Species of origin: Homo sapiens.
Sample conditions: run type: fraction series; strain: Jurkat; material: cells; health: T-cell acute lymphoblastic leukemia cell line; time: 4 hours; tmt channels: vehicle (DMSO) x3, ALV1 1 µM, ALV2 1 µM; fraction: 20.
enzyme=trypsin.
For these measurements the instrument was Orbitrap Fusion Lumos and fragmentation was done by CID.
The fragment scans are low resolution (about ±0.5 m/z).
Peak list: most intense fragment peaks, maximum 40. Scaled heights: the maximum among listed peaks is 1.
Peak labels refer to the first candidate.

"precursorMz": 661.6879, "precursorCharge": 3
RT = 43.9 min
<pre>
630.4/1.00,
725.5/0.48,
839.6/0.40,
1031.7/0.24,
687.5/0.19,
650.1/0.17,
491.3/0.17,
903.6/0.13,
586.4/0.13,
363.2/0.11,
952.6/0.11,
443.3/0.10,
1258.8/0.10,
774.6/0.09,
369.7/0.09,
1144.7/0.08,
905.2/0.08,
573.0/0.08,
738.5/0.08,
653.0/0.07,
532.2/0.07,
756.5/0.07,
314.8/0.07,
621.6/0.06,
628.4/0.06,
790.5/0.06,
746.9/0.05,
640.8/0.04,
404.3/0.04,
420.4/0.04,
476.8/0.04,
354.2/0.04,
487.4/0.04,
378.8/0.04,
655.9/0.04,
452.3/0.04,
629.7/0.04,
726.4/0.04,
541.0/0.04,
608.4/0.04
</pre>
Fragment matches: y4 404.3, y5 +S 491.3, y6 +H 628.4, y6++ 314.8, y7 +P 725.5, y7++ 363.2, y8 +N 839.6, y8++ 420.4, y9 +I 952.6, y9++ 476.8, y10++ +Q 541.0, b3 +[+229.1629]-GLS 487.4, b4 +V 586.4, b5 +T 687.5, b6 +S 774.6, b7 +E 903.6, b8 +Q 1031.7, b9 +I 1144.7, b9++ 573.0, b10 +N 1258.8, b12++ +PH 746.9, b13++ +S 790.5, b16++ +TGA 905.2, b6-H2O 756.5, prec-H2O+++ 655.9, y7 M+1 726.4
Proposed sequence: [+229.1629]-GLSVTSEQINPHSTGAR
Confidence in the match: very strong, 99%
Monoisotopic mass: 1982.0384 Da
Share of listed intensity explained: 61%
Bond coverage: 12 of 16
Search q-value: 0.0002
Source protein: ATPase family AAA domain-containing protein 2B (ATAD2B, Q9ULI0)
Residues: 1086-1102
Observed mass: 1982.042 Da
Stretches of unproven order: G1-S3, T14-A16